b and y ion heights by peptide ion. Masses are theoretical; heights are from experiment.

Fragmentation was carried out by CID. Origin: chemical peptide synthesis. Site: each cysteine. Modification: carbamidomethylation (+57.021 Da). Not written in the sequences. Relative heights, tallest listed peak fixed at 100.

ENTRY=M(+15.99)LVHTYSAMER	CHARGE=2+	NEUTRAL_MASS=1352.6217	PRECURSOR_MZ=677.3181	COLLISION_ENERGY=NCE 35
mass/charge Intensity label
261.127 21.5 b2
297.139 2.6 y5^2
304.162 8.5 y2
360.195 41.0 b3
381.186 1.6 b6^2
429.195 2.9 y7^2
435.202 5.9 y3
460.221 4.9 b8^2
497.254 48.2 b4
497.724 48.2 y8^2
506.239 12.0 y4
547.258 20.5 y9^2
590.262 10.3 b10^2
593.271 17.4 y5
598.302 15.3 b5
756.334 42.1 y6
761.365 3.6 b6
848.397 6.6 b7
857.382 57.7 y7
919.434 3.6 b8
994.441 100.0 y8
1050.475 4.3 b9
1093.510 25.3 y9
1179.517 16.7 b10
1206.594 3.6 y10

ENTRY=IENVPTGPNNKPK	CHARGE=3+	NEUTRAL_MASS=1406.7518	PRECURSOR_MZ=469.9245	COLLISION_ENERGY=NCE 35
mass/charge Intensity label
147.113 0.1 y1
243.134 12.2 b2
244.166 1.9 y2
300.677 0.1 y5^2
349.203 1.1 y6^2
357.177 2.4 b3
372.261 0.2 y3
377.714 2.1 y7^2
428.238 3.4 y8^2
456.245 3.8 b4
476.764 16.1 y9^2
486.303 0.2 y4
526.298 6.8 y10^2
553.298 0.2 b5
583.320 100.0 y11^2
600.346 0.9 y5
631.330 0.2 b12^2
647.841 37.9 y12^2
654.346 0.6 b6
697.399 0.7 y6
711.367 0.4 b7
754.421 1.7 y7
808.420 0.1 b8
855.468 0.4 y8
922.463 0.1 b9
952.521 2.4 y9
1051.589 0.1 y10
1165.632 0.1 y11

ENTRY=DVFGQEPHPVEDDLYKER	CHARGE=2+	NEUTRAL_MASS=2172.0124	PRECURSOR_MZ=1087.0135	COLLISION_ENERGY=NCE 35
mass/charge Intensity label
304.162 0.3 y2
362.171 0.9 b3
419.193 1.2 b4
432.257 4.0 y3
504.233 0.4 b9^2
547.251 1.5 b5
583.788 0.3 y9^2
595.320 6.6 y4
618.288 0.2 b11^2
632.314 4.1 y10^2
676.294 11.9 b6
700.844 4.6 y11^2
708.404 42.6 y5
749.370 20.7 y12^2
773.346 0.8 b7
813.892 1.3 y13^2
823.431 42.0 y6
871.389 1.1 b15^2
877.921 0.8 y14^2
910.405 34.3 b8
938.458 16.2 y7
979.966 17.2 y16^2
999.958 1.2 b17^2
1007.458 2.8 b9
1067.500 16.7 y8
1106.526 7.3 b10
1166.569 4.5 y9
1235.569 11.9 b11
1263.622 100.0 y10
1350.596 28.7 b12
1400.680 8.0 y11
1465.623 25.8 b13
1497.733 90.7 y12
1578.707 4.1 b14
1626.776 4.6 y13
1741.770 5.1 b15
1754.834 0.5 y14
1811.856 1.6 y15
1869.865 3.4 b16
1958.924 0.2 y16
1998.908 3.5 b17

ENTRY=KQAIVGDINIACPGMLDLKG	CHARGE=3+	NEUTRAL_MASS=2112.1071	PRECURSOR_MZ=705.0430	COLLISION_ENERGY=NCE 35
mass/charge Intensity label
204.134 4.1 y2
221.145 0.9 b4^2
257.161 1.7 b2
273.168 2.7 y5^2
299.190 3.2 b6^2
317.218 9.5 y3
328.198 4.2 b3
367.199 9.1 y7^2
413.245 3.7 b8^2
415.726 30.0 y8^2
432.245 14.9 y4
441.282 13.1 b4
470.267 14.9 b9^2
495.741 26.5 y9^2
526.809 49.7 b10^2
531.260 17.7 y10^2
540.350 15.7 b5
545.329 20.2 y5
562.327 31.7 b11^2
587.802 15.9 y11^2
597.372 13.0 b6
642.342 79.9 b12^2
644.823 19.9 y12^2
676.370 70.9 y6
690.869 21.9 b13^2
712.399 7.1 b7
719.380 6.3 b14^2
733.391 8.9 y7
784.900 18.0 b15^2
787.389 10.1 y15^2
825.483 14.2 b8
830.444 82.1 y8
836.923 11.6 y16^2
841.442 36.0 b16^2
893.466 11.1 y17^2
898.955 17.5 b17^2
939.526 24.1 b9
955.497 100.0 b18^2
990.475 54.1 y9
1019.545 4.6 b19^2
1052.610 11.7 b10
1061.512 42.4 y10
1123.647 14.7 b11
1174.596 4.0 y11
1283.678 8.1 b12
1288.639 1.9 y12
1380.730 0.1 b13
1516.750 0.1 y14

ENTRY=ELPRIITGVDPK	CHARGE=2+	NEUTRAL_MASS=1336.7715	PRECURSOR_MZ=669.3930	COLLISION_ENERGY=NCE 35
mass/charge Intensity label
244.166 29.8 y2
340.187 0.2 b3
359.193 0.7 y3
365.211 0.1 y7^2
412.255 0.1 b7^2
421.753 0.1 y8^2
458.261 0.2 y4
490.300 0.1 b9^2
496.288 0.5 b4
515.282 1.0 y5
548.330 2.3 y10^2
596.340 0.7 b11^2
604.872 9.5 y11^2
609.372 0.9 b5
616.330 1.7 y6
722.456 1.3 b6
729.414 0.5 y7
823.504 0.9 b7
842.498 0.3 y8
880.525 0.3 b8
979.594 4.1 b9
998.599 0.2 y9
1094.620 100.0 b10
1095.652 51.8 y10
1191.673 0.3 b11
1208.736 0.4 y11

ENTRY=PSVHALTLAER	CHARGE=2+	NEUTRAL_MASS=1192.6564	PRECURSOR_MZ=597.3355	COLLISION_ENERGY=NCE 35
mass/charge Intensity label
175.119 4.6 y1
185.092 3.6 b2
284.160 6.9 b3
295.169 2.7 y5^2
304.162 8.1 y2
351.711 4.4 y6^2
375.199 15.9 y3
387.229 3.6 y7^2
410.240 4.2 b8^2
421.219 30.7 b4
455.759 78.0 y8^2
488.283 21.4 y4
492.257 53.4 b5
505.293 28.1 y9^2
510.280 7.9 b10^2
548.809 32.6 y10^2
605.341 12.2 b6
702.414 74.2 y6
706.388 10.0 b7
773.452 100.0 y7
819.472 9.9 b8
890.509 5.6 b9
910.510 68.5 y8
1009.579 6.9 y9
1019.552 18.5 b10
1096.611 4.3 y10

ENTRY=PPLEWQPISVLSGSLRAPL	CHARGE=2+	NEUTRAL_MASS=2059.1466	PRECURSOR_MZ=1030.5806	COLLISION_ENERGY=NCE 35
mass/charge Intensity label
300.192 0.6 y3
308.197 1.8 b3
437.239 16.3 b4
456.293 3.1 y4
457.277 0.9 y9^2
550.327 1.6 y11^2
569.377 1.8 y5
623.319 8.9 b5
655.396 3.1 y13^2
656.409 2.9 y6
713.430 7.5 y7
719.425 2.0 y14^2
751.377 29.0 b6
800.462 15.9 y8
812.464 3.5 y15^2
848.430 2.5 b7
880.988 22.3 b16^2
913.547 23.3 y9
916.507 23.9 b17^2
933.528 4.2 y17^2
961.514 7.5 b8
965.033 5.4 b18^2
982.054 6.3 y18^2
1012.615 30.5 y10
1048.546 2.6 b9
1099.647 13.9 y11
1147.615 4.7 b10
1212.731 4.2 y12
1260.699 4.2 b11
1309.784 100.0 y13
1347.731 1.6 b12
1404.752 1.5 b13
1437.842 15.7 y14
1491.784 1.2 b14
1604.868 1.5 b15
1623.922 14.6 y15
1752.964 4.1 y16
1760.969 0.7 b16
1832.006 0.8 b17
1866.048 2.7 y17
1963.101 1.1 y18

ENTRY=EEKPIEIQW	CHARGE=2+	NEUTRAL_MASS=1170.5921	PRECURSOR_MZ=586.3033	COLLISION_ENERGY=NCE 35
mass/charge Intensity label
205.097 52.8 y1
259.092 3.6 b2
299.166 0.6 b5^2
333.156 61.8 y2
363.687 0.1 b6^2
387.187 3.8 b3
420.229 3.5 b7^2
446.240 52.4 y3
457.261 4.4 y7^2
484.240 23.6 b4
484.258 23.6 b8^2
575.282 14.6 y4
597.324 6.0 b5
688.366 0.8 y5
726.367 25.1 b6
785.419 29.0 y6
839.451 55.3 b7
913.514 9.9 y7
967.509 100.0 b8
1042.557 0.2 y8